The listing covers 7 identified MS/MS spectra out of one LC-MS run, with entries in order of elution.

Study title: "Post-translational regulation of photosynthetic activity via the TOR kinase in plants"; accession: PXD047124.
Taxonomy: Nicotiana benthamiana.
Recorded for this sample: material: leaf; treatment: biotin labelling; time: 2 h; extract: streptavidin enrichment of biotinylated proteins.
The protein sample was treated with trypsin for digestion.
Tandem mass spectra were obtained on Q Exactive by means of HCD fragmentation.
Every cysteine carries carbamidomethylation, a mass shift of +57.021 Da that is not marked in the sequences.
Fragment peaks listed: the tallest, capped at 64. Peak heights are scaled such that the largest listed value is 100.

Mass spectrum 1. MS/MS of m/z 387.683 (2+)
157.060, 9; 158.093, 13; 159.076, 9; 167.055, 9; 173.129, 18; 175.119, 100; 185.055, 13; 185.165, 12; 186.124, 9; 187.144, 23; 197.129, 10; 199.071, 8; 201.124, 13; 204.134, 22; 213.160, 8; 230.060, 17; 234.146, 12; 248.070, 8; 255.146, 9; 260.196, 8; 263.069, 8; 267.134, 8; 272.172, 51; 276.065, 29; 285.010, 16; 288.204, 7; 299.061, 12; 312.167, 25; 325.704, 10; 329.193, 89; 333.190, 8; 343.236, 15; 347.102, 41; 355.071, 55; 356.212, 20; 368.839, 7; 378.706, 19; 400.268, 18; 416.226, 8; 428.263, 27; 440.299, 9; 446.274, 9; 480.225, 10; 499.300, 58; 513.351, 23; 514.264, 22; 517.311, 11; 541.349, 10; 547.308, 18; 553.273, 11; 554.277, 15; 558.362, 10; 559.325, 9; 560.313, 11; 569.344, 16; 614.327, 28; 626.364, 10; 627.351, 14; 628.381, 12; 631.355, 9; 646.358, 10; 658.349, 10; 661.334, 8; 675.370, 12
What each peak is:
ion	m/z
y1 +R	175.119
y3 +PG	329.193
y4 +V	428.263
y5 +A	499.300
y6 +D	614.327
b2 +CD	276.065
b3 +A	347.102
y1-NH3	158.093
y3-NH3	312.167
a2	248.070
First choice: CDAVPGR - 0.98
Modified residues: only the fixed ones
Monoisotopic mass: 773.3490 Da

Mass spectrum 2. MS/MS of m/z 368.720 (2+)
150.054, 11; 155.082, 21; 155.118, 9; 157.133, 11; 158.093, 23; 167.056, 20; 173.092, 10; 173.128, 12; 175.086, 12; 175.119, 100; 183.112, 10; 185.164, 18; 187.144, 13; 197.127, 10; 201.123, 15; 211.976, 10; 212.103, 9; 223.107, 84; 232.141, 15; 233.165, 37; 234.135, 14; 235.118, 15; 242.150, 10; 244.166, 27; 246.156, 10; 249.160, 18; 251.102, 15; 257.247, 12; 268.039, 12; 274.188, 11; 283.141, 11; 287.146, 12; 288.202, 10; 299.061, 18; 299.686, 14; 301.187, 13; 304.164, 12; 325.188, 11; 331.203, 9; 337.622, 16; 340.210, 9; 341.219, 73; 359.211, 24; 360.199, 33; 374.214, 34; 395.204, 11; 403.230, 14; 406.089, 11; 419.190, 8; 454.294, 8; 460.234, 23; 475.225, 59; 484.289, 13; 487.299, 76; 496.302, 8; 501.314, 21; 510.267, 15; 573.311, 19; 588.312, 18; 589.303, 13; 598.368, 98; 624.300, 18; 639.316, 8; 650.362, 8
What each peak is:
ion	m/z
y2 +PK	244.166
y3 +P	341.219
y6++ +PQL	340.210
b2 +GP	155.082
b3 +Q	283.141
First choice: GPQLPPK - 0.90
Modified residues: none
Monoisotopic mass: 735.4279 Da

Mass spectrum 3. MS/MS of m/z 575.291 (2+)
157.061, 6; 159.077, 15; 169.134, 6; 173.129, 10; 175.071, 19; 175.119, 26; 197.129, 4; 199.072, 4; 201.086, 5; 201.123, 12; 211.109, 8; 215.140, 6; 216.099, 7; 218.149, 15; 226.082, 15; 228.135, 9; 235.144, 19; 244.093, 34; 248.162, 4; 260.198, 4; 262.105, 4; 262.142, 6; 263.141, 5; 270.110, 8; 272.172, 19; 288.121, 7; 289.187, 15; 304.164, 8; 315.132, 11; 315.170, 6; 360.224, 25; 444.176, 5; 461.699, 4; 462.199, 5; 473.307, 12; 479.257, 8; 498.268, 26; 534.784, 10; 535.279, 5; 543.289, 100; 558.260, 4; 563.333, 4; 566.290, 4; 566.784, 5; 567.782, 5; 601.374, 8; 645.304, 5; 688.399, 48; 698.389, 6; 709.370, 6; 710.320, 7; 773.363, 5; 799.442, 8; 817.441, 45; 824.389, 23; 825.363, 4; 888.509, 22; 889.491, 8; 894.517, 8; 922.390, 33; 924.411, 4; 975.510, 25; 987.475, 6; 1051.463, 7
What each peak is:
ion	m/z
y2 +AK	218.149
y3 +A	289.187
y4 +A	360.224
y5 +I	473.307
y7 +SQ	688.399
y8 +E	817.441
y10 +SA	975.510
b2 +SS	175.071
b3 +S	262.105
y2-NH3	201.123
y10-H2O++	479.257
b2-H2O	157.061
b3-H2O	244.093
b4-H2O	315.132
b5-H2O	444.176
parent-H2O++	566.290
internal-SAE-H2O	270.110
internal-SAE	288.121
First choice: SSSAESQIAAAK - 0.99
Modified residues: none
Monoisotopic mass: 1148.5673 Da

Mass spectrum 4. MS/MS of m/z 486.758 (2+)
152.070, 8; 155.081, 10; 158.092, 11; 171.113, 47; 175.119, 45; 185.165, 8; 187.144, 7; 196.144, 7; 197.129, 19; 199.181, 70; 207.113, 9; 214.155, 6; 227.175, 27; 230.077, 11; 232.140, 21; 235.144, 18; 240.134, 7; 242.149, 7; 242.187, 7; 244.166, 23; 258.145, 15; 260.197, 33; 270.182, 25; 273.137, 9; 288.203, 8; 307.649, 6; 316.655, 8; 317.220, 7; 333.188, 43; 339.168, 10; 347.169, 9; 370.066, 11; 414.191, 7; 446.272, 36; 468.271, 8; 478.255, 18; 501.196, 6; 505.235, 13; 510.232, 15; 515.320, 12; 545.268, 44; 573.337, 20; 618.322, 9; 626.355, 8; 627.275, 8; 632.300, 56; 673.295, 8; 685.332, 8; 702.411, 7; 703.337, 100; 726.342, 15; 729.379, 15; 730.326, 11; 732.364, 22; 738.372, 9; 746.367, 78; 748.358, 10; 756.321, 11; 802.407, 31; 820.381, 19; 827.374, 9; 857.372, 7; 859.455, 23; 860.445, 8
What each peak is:
ion	m/z
y1 +R	175.119
y3 +GT	333.188
y5 +PD	545.268
y5++	273.137
y6 +S	632.300
y6++	316.655
y7 +A	703.337
y8 +V	802.407
b2 +GL	171.113
b3 +V	270.182
y1-NH3	158.092
y6-H2O++	307.649
y7-H2O	685.332
a3	242.187
internal-VAS-H2O	240.134
internal-VAS	258.145
First choice: GLVASPDGTR - 0.99
Modified residues: none
Monoisotopic mass: 971.5036 Da

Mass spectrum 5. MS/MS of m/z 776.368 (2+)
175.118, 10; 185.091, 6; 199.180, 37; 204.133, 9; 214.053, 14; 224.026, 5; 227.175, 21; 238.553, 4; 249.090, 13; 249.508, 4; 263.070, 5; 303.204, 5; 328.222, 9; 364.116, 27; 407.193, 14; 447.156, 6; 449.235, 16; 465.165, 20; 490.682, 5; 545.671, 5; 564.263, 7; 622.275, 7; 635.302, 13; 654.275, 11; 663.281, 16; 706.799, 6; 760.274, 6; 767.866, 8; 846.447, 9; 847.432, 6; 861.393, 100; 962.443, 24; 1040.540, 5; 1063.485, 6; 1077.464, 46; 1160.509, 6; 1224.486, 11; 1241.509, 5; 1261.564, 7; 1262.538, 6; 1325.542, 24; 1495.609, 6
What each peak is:
ion	m/z
y5	449.235
y6 +D	564.263
y7 +A	635.302
y9 +PE	861.393
y10 +T	962.443
y11 +D	1077.464
y12 +M[Oxidation]	1224.486
y13 +T	1325.542
y13++	663.281
b2 +LI	227.175
b3 +T	328.222
b11	1160.509
y13-H2O++	654.275
a2	199.180
internal-TM[Oxidation]	249.090
internal-M[Oxidation]D	263.070
internal-TM[Oxidation]D	364.116
internal-TM[Oxidation]DT	465.165
First choice: LITM[Oxidation]DTPEADGSSAK - 0.99
Modified residues: oxidation on M4
Monoisotopic mass: 1550.7134 Da

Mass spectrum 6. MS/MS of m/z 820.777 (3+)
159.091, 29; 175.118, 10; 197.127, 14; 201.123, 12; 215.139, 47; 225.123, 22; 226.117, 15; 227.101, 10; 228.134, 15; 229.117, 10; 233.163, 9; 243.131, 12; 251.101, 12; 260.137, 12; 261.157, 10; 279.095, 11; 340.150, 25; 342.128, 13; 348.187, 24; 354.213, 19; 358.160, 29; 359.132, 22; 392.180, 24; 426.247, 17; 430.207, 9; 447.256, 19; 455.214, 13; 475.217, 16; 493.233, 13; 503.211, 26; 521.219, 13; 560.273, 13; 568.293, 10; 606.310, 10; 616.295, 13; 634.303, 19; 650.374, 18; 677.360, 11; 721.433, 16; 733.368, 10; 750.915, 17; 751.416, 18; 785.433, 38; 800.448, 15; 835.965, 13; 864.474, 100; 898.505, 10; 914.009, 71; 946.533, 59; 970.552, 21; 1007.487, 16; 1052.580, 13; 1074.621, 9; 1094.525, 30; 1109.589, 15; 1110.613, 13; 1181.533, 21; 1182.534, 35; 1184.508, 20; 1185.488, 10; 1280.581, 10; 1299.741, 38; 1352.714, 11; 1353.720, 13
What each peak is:
ion	m/z
y4	348.187
y5 +V	447.256
y10	946.533
y11 +K	1074.621
y13 +PQ	1299.741
y13++	650.374
y15++ +SN	750.915
y16++ +V	800.448
y17++ +A	835.965
y18++ +G	864.474
y19++ +V	914.009
y20++ +L	970.552
y22++ +DY	1109.589
b2 +EL	243.131
b3 +D	358.160
b4 +Y	521.219
b5 +L	634.303
b6 +V	733.368
b2-H2O	225.123
b3-H2O	340.150
b4-H2O	503.211
b5-H2O	616.295
a2	215.139
a5	606.310
internal-LD-CO	201.123
internal-PQ	226.117
internal-VGA	228.134
internal-LD	229.117
internal-DY-CO	251.101
internal-DY	279.095
internal-PQK	354.213
internal-LDY	392.180
y15++ isotope	751.416
First choice: ELDYLVGAVSNPQKPFAAIVGGSK - 0.99
Modified residues: none
Monoisotopic mass: 2459.3060 Da

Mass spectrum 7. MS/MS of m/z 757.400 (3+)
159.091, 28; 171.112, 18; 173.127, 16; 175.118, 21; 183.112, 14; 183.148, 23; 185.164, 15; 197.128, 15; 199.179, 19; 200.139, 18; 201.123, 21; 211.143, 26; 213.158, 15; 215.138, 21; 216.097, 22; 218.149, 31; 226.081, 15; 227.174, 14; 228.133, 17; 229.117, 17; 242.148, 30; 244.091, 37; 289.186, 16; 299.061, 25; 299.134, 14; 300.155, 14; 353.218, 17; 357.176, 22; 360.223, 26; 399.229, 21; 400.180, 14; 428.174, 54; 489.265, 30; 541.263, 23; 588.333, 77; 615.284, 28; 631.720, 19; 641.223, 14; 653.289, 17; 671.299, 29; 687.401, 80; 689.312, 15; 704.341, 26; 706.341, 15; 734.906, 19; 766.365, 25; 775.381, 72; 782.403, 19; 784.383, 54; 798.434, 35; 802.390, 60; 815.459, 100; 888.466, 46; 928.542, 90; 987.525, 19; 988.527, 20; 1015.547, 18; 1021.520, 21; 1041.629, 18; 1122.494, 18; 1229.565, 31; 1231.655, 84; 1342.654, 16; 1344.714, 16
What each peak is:
ion	m/z
y2 +AK	218.149
y3 +A	289.186
y4 +A	360.223
y5 +E	489.265
y6 +V	588.333
y7 +V	687.401
y8 +Q	815.459
y9 +L	928.542
y10 +L	1041.629
y14++	734.906
b2 +IG	171.112
b3 +A	242.148
b4 +D	357.176
b8	689.312
b9 +I	802.390
b13	1229.565
b14 +L	1342.654
y2-H2O	200.139
y2-NH3	201.123
y8-NH3	798.434
y8-H2O++	399.229
b8-H2O	671.299
b9-H2O	784.383
internal-IP-CO	183.148
internal-LL-CO	199.179
internal-IP	211.143
internal-NE-CO	216.097
internal-NE-H2O	226.081
internal-LL	227.174
internal-QV	228.133
internal-VE	229.117
internal-NE	244.091
internal-PSN	299.134
internal-VEA	300.155
internal-PSNE	428.174
internal-PSNEL	541.263
First choice: IGADSTGSIPSNELLQVVEAAAK - 0.99
Modified residues: none
Monoisotopic mass: 2269.1802 Da